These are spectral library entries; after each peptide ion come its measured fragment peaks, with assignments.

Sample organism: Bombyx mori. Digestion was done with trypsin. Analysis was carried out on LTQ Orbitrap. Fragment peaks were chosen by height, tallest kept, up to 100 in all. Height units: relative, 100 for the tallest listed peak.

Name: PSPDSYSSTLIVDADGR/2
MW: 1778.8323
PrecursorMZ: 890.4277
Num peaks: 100
249.726 2
261.149 3
264.673 2
272.947 2
284.644 2
284.893 6
299.559 2
300.119 3 internal SPD
330.263 3
331.291 5
341.093 11
345.696 6
347.168 2 y3
356.060 8
365.942 7
397.172 6 b4
407.731 10
417.177 3
418.205 18 y4
445.172 3
446.068 12
457.110 6
463.186 2 internal PDSY
464.264 14
470.530 9
492.704 2
506.524 3
510.153 2
516.035 4
532.205 3
533.232 32 y5
542.287 2
550.215 3 internal PDSYS
587.131 7
607.405 2
611.250 4
629.256 8 b6-H2O
632.301 46 y6
632.995 6
647.268 4 b6
668.538 9
674.003 7
677.560 5
696.974 4
702.271 3
709.490 3
716.290 6 b7-H2O
734.325 5
745.385 52 y7
780.372 7
781.686 5
785.318 4
789.380 19 y15-H2O^2
798.383 100 y15^2
803.319 2 b8-H2O
833.362 3
841.899 8 y16^2
846.430 2
851.378 4
852.394 2
858.471 25 y8
864.930 3
870.388 3
872.414 13
917.397 6
946.454 5
959.517 18 y9
964.467 6
999.445 5
1017.454 8 b10-H2O
1035.464 7 b10
1036.454 2
1045.517 2
1046.551 24 y10
1063.534 4
1072.660 3
1079.829 4
1080.856 3
1091.774 3
1097.566 3
1112.603 5
1130.540 5 b11-H2O
1133.582 46 y11
1148.550 12 b11
1178.564 5
1230.577 2
1245.358 15
1247.618 11 b12
1296.644 14 y12
1321.037 2
1362.647 12 b13
1383.679 20 y13
1424.228 5
1531.677 3
1548.713 13 b15
1595.763 8 y15
1630.909 6
1660.216 8
1707.394 7
1785.155 4
Conf.: 99%

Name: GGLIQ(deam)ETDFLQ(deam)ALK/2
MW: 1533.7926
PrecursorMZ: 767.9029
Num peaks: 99
200.938 100
201.267 3
206.340 4
209.078 2
214.012 2
215.136 2
227.944 27
228.543 2
229.384 2
261.156 3
272.987 2
284.783 3
285.045 12
288.234 2
288.508 2
311.168 9
313.221 3 y3-H2O
330.313 4
331.276 13
334.739 2
338.834 3
341.147 27
345.615 12
356.119 10
357.175 3
360.855 3
366.006 9
400.298 2
407.800 15
425.694 2
436.352 2
442.263 6 y4-H2O
444.895 14
452.249 3 b5-H2O
457.186 11
460.275 17 y4
464.328 32
464.596 5
468.207 4
470.368 18
491.166 3
506.443 3
506.776 4
516.113 5
573.359 9 y5
578.082 2
587.218 8
590.572 2
599.300 4 b6
600.315 2
605.609 5
606.912 2
607.367 6
621.331 3
633.100 8
654.336 10 y11^2
668.551 15
668.902 3
669.930 2
672.484 2
674.106 8
677.407 5
682.339 5 b7-H2O
695.101 5
700.346 8 b7
720.426 10 y6
732.352 2
739.337 3
759.373 3
781.821 8
803.741 12
815.369 5 b8
835.453 17 y7
917.528 5
936.499 26 y8
941.465 3
962.445 5 b9
964.492 4
989.519 2
1047.527 6 y9-H2O
1065.542 34 y9
1075.529 14 b10
1076.511 4
1079.712 5
1080.768 3
1091.936 4
1105.107 2
1140.241 4
1176.576 9 y10-H2O
1186.547 5 b11-H2O
1194.586 48 y10
1204.564 8 b11
1244.664 24
1275.605 7 b12
1321.234 4
1388.691 18 b13
1424.469 9
1513.786 3
1547.067 2
Conf.: 99%

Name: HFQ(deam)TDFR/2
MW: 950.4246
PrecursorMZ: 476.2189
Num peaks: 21
126.670 3
158.222 1
201.045 8
212.117 1
227.893 2
257.138 5 a2
285.133 15 b2
305.159 3 y2-NH3
322.186 100 y2
322.682 1
341.077 1
396.164 4 b3-H2O
414.175 2 b3
464.264 1
493.191 2 internal FQ(deam)TD
538.260 3 y4
612.238 8 b5-H2O
630.248 77 b5
667.302 14 y5
668.335 6
814.370 12 y6
Conf.: 98%